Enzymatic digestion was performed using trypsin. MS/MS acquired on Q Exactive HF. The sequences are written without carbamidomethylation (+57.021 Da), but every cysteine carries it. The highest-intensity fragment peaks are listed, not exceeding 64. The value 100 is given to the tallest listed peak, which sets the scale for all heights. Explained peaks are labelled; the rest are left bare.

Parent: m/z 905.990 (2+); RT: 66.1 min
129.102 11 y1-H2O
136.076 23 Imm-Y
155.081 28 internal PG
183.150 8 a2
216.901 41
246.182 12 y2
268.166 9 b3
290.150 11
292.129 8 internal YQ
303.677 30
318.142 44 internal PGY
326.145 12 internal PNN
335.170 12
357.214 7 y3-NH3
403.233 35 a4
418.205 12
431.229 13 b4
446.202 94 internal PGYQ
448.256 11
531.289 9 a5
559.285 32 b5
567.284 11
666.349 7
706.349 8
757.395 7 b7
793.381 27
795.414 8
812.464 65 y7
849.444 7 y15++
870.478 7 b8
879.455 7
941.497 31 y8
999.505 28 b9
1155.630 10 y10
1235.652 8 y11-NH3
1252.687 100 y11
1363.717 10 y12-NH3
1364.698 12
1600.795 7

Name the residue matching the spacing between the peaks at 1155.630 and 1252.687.
The gap amounts to 97.057; the matching residue is proline (P) at residue mass 97.053.

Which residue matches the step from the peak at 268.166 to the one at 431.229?
The two peaks differ by 163.063; this matches tyrosine (Y), residue mass 163.063.

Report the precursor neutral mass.
Neutral mass: 1809.965 Da; formula: (m/z − 1.00728) × 2.

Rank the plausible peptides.
IPGYQPTIEPNNLQVK [firm, 99%]